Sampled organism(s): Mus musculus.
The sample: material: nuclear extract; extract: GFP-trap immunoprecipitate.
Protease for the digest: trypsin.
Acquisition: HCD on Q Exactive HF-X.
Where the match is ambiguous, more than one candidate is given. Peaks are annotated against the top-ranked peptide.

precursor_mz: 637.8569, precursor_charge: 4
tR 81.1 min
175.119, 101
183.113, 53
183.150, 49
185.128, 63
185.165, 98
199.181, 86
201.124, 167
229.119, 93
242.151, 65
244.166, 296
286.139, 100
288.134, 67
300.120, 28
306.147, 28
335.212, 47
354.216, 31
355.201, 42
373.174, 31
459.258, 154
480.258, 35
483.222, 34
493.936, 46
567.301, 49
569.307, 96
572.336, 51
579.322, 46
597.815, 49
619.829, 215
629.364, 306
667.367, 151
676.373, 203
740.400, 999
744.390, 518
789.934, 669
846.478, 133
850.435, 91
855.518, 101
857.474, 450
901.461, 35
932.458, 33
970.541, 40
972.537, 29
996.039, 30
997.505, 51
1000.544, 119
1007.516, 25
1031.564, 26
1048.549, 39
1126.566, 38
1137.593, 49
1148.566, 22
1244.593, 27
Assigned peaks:
740.400,b13^2
789.934,b14^2
744.390,y7
857.474,y8
629.364,y6
244.166,y2
619.829,b11^2
676.373,b12^2
201.124,internal TV
459.258,y4
667.367,b12-H2O^2
846.478,b15^2
1000.544,b9
286.139,internal IDG
569.307,b10^2
229.119,internal ID
242.151,internal LQ
183.113,internal TV-H2O
572.336,y5
1137.593,b10
493.936,b13^3
355.201,y3-NH3
480.258,internal HTLQ
354.216,y3-H2O
373.174,internal DGLS
Top hit: TAERLQTTVHTLQVIIDGLSQPK
Confidence: 99%
Molecular formula: C111H190N32O36; Calculated mass: 2547.4021 Da; Error: -1.4 ppm; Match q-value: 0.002; Source protein: S1 RNA-binding domain-containing protein 1 (Srbd1, Q497V5); Residues: 858-880; Termini: one end was not made by the enzyme